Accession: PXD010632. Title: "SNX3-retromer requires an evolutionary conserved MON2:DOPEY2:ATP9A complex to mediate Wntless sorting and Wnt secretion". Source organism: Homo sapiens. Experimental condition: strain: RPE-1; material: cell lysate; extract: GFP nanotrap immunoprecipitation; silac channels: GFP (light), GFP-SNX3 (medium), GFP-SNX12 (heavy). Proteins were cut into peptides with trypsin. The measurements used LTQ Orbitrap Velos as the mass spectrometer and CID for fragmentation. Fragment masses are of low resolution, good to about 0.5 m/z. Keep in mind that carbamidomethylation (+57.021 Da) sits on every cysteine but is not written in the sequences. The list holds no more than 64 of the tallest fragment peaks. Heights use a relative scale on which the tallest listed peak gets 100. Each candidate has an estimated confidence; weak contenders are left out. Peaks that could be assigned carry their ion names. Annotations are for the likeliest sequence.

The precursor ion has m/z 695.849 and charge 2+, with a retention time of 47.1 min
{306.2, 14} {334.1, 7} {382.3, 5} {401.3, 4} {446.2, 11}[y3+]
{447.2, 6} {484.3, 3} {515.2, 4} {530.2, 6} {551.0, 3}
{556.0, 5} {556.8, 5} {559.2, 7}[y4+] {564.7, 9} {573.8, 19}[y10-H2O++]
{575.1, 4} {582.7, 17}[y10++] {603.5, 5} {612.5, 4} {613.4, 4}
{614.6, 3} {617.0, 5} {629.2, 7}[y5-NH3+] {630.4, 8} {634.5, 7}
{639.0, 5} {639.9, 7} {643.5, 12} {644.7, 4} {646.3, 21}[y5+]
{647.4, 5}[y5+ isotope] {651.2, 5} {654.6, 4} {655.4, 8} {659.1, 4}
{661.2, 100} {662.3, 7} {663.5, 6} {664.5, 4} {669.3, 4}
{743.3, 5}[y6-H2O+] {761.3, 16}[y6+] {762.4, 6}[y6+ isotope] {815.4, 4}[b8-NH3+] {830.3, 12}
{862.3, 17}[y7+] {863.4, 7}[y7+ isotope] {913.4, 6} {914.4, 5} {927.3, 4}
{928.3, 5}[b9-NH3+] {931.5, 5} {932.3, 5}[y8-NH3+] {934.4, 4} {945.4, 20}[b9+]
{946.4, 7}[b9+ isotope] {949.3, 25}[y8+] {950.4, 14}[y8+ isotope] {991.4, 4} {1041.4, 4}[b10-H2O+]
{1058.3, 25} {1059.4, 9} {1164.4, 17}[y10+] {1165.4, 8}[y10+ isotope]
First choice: ILSQSTDSLNM[+15.9949]R[+10.0083]
Est. probability: 99%
Alternative assignments: none found
Chemical formula: C49[13C]6H97N13[15N]4O22S
Monoisotopic mass: 1389.6797 Da
Explained intensity: 41%
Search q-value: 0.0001
From protein: Rho guanine nucleotide exchange factor 2 (ARHGEF2, Q92974)
Species: Homo sapiens
Measured neutral mass: 1389.683 Da